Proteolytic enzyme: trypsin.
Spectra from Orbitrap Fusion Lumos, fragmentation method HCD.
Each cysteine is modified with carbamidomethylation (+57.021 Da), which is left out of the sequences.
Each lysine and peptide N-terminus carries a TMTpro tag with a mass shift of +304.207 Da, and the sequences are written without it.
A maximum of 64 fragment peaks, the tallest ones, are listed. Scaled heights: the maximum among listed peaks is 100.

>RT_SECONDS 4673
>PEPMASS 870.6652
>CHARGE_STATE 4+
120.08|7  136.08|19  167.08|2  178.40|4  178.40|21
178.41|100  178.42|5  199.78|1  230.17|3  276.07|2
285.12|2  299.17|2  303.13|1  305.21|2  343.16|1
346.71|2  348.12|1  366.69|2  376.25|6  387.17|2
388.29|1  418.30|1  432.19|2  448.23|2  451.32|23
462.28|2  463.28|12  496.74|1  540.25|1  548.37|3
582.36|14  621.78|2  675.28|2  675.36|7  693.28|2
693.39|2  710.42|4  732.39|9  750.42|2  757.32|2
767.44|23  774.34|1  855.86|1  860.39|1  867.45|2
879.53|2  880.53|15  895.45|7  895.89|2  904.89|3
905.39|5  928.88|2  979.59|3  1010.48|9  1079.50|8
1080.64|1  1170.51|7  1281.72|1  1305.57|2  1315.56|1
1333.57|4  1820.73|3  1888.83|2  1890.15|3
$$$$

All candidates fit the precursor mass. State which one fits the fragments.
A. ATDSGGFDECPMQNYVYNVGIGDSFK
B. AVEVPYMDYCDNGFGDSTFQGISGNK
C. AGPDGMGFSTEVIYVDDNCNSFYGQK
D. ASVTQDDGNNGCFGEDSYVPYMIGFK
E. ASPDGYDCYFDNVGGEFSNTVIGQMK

ASPDGYDCYFDNVGGEFSNTVIGQMK, candidate E.

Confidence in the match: 99%
Assigned peaks:
y1	451.32
y2	582.36
y3	710.42
y4	767.44
y5	880.53
y6	979.59
y7	1080.64
y9	1281.72
b1	376.25
b2	463.28
b4	675.36
b5	732.39
b6	895.45
b7	1010.48
b8	1170.51
b9	1333.57
y3-NH3	693.39
y4-NH3	750.42
b9-H2O	1315.56
a9	1305.57
internal DC	276.07
internal SNT-H2O	285.12
internal IGQ	299.17
internal SNT	303.13
internal VGGE	343.16
imm F	120.08
imm Y	136.08
cleaved tag	305.21